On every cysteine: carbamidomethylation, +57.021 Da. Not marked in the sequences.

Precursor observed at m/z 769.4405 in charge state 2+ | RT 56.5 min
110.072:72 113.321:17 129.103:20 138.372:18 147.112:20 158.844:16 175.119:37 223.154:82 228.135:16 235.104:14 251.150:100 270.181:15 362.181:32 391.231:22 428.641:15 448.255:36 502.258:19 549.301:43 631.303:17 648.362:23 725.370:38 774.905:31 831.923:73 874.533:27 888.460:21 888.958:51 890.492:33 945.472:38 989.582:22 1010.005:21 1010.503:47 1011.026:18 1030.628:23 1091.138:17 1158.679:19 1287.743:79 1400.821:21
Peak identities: 147.112 = y1 +K, 391.231 = y3 +PF, 448.255 = y4 +G, 549.301 = y5 +T, 648.362 = y6 +V, 874.533 = y8 +LL, 1030.628 = y10 +GV, 1158.679 = y11 +Q, 1287.743 = y12 +E, 1400.821 = y13 +L, 251.150 = b2 +HL, 890.492 = b8, 989.582 = b9 +V, 129.103 = y1-H2O, 362.181 = b3-H2O, 223.154 = a2, 270.181 = int. GVL, 110.072 = H immonium
Candidates:
- HLEQGVLLVTGPFK - 99%
PTMs: none
Monoisotopic mass: 1536.8664 Da
Precursor mass error: +0.0 ppm
From protein: 60S ribosomal protein L6 (ASPBRDRAFT_64478, A0A1L9UQ94)
Residues: 77-90
Protein's organism: Aspergillus brasiliensis
Precursor neutral mass: 1536.866 Da

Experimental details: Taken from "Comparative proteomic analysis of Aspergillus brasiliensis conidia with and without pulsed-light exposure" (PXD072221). Species sampled: Aspergillus brasiliensis CBS 101740. The sample: strain: CBS 101740; material: conidia; treatment: pulsed light; dose: 1.24 J/cm2. The digestion used trypsin. Measurements were performed with Q Exactive HF as the instrument.